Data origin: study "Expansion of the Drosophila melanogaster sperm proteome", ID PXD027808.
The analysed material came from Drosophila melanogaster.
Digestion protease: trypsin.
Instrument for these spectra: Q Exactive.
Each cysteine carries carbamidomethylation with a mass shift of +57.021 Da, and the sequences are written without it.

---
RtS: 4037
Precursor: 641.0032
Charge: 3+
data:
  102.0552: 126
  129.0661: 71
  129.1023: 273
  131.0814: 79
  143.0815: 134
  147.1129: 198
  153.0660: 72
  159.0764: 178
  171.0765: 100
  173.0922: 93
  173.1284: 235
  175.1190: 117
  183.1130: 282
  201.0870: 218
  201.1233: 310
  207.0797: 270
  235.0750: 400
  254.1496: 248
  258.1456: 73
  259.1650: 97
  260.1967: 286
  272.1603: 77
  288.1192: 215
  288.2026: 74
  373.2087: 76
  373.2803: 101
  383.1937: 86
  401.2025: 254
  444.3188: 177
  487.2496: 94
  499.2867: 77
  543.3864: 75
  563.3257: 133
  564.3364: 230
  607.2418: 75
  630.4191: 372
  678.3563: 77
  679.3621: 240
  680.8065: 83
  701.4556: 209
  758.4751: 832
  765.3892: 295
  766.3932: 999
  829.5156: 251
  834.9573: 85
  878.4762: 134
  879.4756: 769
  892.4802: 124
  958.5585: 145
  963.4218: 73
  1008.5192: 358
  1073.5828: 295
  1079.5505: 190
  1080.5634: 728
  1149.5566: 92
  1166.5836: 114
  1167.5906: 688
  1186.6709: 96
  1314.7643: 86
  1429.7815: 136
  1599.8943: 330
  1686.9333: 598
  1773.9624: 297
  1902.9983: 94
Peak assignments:
- 147.11: y1
- 260.20: y2
- 373.28: y3
- 444.32: y4
- 543.39: y5
- 630.42: y6
- 701.46: y7
- 758.48: y8
- 829.52: y9
- 958.56: y10
- 1073.58: y11
- 1186.67: y12
- 1314.76: y13
- 1429.78: y14
- 1599.89: y16
- 1686.93: y17
- 1773.96: y18
- 235.08: b2
- 607.24: b6
- 129.10: y1-H2O
- 834.96: y17-H2O(2+)
- 878.48: y18-H2O(2+)
- 171.08: b2-CH4SO
- 680.81: b14-H2O(2+)
- 207.08: a2
- 258.15: int SGL
- 102.06: imm(E)
Possible peptides:
  M[Oxidation]SSGLDKLDEAGASVAILK (high)
Mods: oxidation on M1 | Elemental formula: C81H141N21O30S | Calculated monoisotopic mass: 1919.9874 Da | Precursor mass error: +0.2 ppm | Explained intensity: 42% | Protein's organism: Drosophila melanogaster | Neutral mass: 1919.988 Da
Another precursor seems to contribute: ISAELSDFQLR, 2+, precursor 639.84. Ions: y1 175.12, b2 201.12, b3 272.16, y2 288.20, b4 401.20, y5 678.36, y6 765.39